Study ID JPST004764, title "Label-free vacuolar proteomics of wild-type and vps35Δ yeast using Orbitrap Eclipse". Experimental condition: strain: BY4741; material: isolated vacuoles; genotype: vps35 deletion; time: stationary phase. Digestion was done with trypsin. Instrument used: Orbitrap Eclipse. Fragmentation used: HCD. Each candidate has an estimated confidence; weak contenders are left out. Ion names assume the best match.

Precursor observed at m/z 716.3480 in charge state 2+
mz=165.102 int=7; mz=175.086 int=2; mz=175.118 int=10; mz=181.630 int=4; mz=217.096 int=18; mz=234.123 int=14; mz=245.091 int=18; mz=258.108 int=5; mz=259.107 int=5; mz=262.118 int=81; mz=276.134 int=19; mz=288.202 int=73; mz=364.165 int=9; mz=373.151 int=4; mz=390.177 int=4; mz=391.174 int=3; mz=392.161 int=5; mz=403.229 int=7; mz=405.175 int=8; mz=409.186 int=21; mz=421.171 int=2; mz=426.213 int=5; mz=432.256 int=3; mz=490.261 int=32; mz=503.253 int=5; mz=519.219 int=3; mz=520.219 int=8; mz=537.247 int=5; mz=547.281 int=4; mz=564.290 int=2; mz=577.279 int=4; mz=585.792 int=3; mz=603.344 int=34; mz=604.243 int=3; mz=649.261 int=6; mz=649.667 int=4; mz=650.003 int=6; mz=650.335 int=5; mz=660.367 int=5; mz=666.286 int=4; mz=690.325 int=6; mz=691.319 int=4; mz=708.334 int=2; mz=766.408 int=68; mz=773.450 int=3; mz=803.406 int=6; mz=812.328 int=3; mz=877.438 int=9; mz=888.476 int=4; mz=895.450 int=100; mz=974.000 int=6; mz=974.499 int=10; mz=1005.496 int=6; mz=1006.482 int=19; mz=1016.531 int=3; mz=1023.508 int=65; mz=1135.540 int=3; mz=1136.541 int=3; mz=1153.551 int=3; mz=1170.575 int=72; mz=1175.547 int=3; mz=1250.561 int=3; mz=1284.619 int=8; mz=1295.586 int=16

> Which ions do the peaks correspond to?
175.118 [y1 +R], 288.202 [y2 +I], 403.229 [y3 +D], 490.261 [y4 +S], 603.344 [y5 +L], 766.408 [y6 +Y], 895.450 [y7 +E], 1023.508 [y8 +Q], 1170.575 [y9 +F], 585.792 [y9 2+], 1284.619 [y10 +N], 262.118 [b2 +FN], 409.186 [b3 +F], 537.247 [b4 +Q], 666.286 [b5 +E], 877.438 [y7-H2O], 1005.496 [y8-H2O], 1006.482 [y8-NH3], 503.253 [y8-H2O 2+], 1153.551 [y9-NH3], 577.279 [y9-NH3 2+], 245.091 [b2-NH3], 391.174 [b3-H2O], 392.161 [b3-NH3], 520.219 [b4-NH3], 649.261 [b5-NH3], 812.328 [b6-NH3], 234.123 [a2], 258.108 [int(QE)], 276.134 [int(FQ)], 390.177 [int(NFQ)], 405.175 [int(FQE)], 421.171 [int(QEY)], 519.219 [int(NFQE)]

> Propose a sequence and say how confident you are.
FNFQEYLSDIR
Est. probability: 0.99
Other contenders: nothing close

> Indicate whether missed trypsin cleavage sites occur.
It has none.

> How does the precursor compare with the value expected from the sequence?
-1.1 ppm, based on a calculated m/z of 716.3488.